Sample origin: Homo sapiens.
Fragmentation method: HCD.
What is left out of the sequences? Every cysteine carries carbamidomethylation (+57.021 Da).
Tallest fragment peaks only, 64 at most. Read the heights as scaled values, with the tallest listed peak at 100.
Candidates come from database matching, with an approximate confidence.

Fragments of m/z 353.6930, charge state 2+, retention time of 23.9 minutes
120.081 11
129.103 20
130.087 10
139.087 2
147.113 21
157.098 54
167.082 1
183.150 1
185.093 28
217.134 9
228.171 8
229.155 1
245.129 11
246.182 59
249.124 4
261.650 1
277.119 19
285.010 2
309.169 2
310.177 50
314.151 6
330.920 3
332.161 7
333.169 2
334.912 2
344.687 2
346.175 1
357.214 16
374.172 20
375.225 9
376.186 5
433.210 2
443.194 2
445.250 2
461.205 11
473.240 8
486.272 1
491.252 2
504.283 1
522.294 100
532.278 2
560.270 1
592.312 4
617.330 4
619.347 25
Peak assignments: y1 +K 147.113, y2 +V 246.182, y3 +E 375.225, y4 +F 522.294, y4++ 261.650, y5 +P 619.347, y5++ 310.177, b2 +SP 185.093, b3 +F 332.161, b4 +E 461.205, b5 +V 560.270, y1-H2O 129.103, y1-NH3 130.087, y2-H2O 228.171, y2-NH3 229.155, y3-H2O 357.214, y4-H2O 504.283, b2-H2O 167.082, b3-H2O 314.151, b4-H2O 443.194, a2 157.098, a4 433.210, a5 532.278, precursor-H2O++ 344.687, internal PF-CO 217.134, internal PF 245.129, internal FE-CO 249.124, internal FE 277.119, internal PFE 374.172, internal FEV 376.186, internal PFEV 473.240, imm F 120.081
Hits:
#1 SPFEVK (0.98)
Molecular formula: C33H51N7O10; Precursor mass error: +2.4 ppm; Matched intensity: 95%; Measured neutral mass: 705.371 Da; Residues whose order the peaks leave open: none